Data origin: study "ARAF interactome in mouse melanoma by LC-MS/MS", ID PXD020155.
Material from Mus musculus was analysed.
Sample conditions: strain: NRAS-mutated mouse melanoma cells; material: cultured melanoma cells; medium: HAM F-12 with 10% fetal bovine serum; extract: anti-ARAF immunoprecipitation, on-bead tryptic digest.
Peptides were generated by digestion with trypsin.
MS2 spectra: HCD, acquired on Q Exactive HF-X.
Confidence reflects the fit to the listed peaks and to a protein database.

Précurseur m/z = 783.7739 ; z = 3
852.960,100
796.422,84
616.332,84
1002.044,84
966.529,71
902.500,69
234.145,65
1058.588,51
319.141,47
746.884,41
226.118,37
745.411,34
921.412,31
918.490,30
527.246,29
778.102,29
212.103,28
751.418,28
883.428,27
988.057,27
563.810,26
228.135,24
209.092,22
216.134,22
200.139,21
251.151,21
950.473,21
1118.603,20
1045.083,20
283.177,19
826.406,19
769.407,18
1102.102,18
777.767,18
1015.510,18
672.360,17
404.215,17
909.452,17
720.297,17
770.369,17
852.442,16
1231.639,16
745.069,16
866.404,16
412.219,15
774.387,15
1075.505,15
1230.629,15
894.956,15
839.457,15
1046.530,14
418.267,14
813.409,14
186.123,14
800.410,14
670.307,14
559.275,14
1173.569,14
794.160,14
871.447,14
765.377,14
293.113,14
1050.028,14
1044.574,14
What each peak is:
852.960,b14++
796.422,b13++
616.332,b10++
1002.044,b17++
966.529,b16++
902.500,b15++
234.145,y2+
1058.588,b18++
746.884,b12++
778.102,precursor-NH3+++
228.135,LN internal
216.134,y2-H2O+
200.139,LN-CO internal
1102.102,b19++
777.767,precursor-H2O+++
418.267,y4+
Suggested sequence: FNRLNRLTTDFNVIVQALSK (good)
Modifications: none; Chemical formula: C105H173N31O30; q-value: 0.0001; Source protein: Lupus La protein homolog (Ssb, P32067); Protein positions: 55-74; Protein's organism: Mus musculus; Observed mass: 2348.300 Da